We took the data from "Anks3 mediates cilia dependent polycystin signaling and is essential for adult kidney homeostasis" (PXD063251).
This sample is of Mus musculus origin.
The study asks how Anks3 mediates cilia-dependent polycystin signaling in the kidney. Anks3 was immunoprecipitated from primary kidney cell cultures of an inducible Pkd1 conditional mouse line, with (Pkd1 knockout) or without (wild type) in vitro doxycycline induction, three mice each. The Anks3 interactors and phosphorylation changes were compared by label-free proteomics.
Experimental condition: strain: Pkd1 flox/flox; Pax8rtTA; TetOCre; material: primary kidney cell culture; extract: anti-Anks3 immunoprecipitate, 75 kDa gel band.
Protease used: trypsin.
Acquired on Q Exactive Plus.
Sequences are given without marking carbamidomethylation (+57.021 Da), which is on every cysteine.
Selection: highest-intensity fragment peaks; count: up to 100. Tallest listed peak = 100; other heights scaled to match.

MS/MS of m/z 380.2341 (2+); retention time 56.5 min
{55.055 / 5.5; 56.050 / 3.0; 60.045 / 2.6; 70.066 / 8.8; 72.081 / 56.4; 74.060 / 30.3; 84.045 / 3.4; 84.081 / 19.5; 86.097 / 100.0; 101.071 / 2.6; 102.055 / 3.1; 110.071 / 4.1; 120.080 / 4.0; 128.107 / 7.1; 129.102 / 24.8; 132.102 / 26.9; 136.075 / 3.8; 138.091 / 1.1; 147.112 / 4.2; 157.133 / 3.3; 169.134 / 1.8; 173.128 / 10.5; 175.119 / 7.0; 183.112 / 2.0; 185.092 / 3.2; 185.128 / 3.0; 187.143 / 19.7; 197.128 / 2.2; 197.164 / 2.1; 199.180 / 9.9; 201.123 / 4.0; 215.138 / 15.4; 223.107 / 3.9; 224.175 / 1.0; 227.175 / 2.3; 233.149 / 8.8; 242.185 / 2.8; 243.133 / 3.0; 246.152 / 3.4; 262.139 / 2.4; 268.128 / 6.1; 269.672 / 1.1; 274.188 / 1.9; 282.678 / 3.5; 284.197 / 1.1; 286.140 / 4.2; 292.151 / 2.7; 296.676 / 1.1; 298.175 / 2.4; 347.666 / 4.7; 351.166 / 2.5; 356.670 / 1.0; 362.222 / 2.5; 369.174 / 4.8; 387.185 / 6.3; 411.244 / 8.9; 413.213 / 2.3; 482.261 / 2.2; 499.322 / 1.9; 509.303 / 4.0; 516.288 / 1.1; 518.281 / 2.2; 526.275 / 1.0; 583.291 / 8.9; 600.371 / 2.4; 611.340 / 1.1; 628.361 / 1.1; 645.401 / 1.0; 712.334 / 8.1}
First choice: KLPSTTL
P(correct): 0.80
Neutral mass: 758.454 Da
Assignments: immonium S = 60.045, immonium P = 70.066, immonium T = 74.060, immonium K-17 = 84.081, immonium L/I = 86.097, y(1) = 132.102, y(2)-18 = 215.138, b(2)-18 = 224.175, y(2) = 233.149, b(2) = 242.185, internal-PST-18 = 268.128, internal-PST = 286.140, internal-LPS = 298.175, internal-PSTT = 387.185, b(5)-18 = 509.303, y(5) = 518.281, a(6) = 600.371, b(6)-17 = 611.340, b(6) = 628.361
Apparently also in the isolation window: VTLLEGDHVR [z=3] - y(1) = 175.119, b(2) = 201.123, y(2) = 274.188, y(3) = 411.244, y(4) = 526.275, y(5) = 583.291, y(6) = 712.334